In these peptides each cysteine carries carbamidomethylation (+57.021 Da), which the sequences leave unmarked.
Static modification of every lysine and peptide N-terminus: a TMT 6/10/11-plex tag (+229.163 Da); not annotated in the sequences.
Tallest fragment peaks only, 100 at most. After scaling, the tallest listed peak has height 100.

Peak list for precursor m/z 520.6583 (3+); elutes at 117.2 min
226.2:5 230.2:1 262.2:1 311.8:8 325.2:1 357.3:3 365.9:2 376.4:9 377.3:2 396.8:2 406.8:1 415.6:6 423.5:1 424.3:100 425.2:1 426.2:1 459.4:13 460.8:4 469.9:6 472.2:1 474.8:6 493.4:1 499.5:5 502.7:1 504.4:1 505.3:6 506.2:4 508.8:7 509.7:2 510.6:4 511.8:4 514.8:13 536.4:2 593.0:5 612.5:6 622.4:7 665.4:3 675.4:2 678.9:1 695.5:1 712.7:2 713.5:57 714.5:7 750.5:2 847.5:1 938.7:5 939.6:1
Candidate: LVGITPQVM(ox)K
Match probability: 0.99
Mods: oxidation on M9
Explained intensity: 76%
Source protein: Vacuolar protein sorting-associated protein 8 homolog (VPS8, Q8N3P4)
Protein positions: 628-637
Precursor neutral mass: 1558.953 Da
Order taken from the database: L1-G3, P6-Q7, V8-M9
Peak annotations: 424.3 is y(5)++, 713.5 is b(5), 514.8 is prec-H2O+++, 376.4 is y(1), 311.8 is y(3)++, 714.5 is b(5) 13C, 622.4 is y(3), 469.9 is b(7)++, 505.3 is y(2)-H2O, 612.5 is b(4), 474.8 is y(6)++, 938.7 is b(7), 499.5 is b(3), 593.0 is b(9)++, 357.3 is b(5)++, 377.3 is y(1) 13C, 847.5 is y(5), 939.6 is b(7) 13C

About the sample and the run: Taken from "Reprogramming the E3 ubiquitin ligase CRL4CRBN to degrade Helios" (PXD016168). Material from Homo sapiens was analysed. Sample details: run type: fraction series; strain: Jurkat; material: cells; health: T-cell acute lymphoblastic leukemia cell line; time: 4 hours; tmt channels: vehicle (DMSO) x3, ALV1 1 µM, ALV2 1 µM; fraction: 14. Proteolysis was carried out with trypsin. Fragmentation by CID; spectra measured on Orbitrap Fusion Lumos. Fragment masses are of low resolution, good to about 0.5 m/z.